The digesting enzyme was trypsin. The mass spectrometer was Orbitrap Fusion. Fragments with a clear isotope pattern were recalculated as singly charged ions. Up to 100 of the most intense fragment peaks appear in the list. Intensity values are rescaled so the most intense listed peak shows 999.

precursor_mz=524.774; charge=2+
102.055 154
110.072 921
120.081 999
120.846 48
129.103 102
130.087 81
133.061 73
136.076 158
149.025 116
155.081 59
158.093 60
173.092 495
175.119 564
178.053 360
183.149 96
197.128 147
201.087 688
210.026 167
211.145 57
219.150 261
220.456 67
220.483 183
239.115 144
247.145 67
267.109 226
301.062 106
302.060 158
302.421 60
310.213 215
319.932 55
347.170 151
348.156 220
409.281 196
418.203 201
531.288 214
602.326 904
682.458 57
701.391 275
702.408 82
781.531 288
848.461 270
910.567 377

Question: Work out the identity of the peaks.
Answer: 175.119 y(1)+, 347.170 y(3)+, 418.203 y(4)+, 531.288 y(5)+, 602.326 y(6)+, 701.391 y(7)+, 848.461 y(8)+, 201.087 b(2)+, 348.156 b(3)+, 158.093 y(1)-NH3+, 173.092 a(2)+, 219.150 internal-FV-CO, 247.145 internal-FV, 102.055 imm E, 120.081 imm F

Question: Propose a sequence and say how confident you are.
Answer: AEFVALAGDR
Confidence in the match: 99%

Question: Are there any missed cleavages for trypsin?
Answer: None present.

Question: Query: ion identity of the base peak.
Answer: The signal at m/z 120.081 is annotated imm F: the immonium ion of phenylalanine.

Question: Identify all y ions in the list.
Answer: y1, y3, y4, y5, y6, y7 and y8.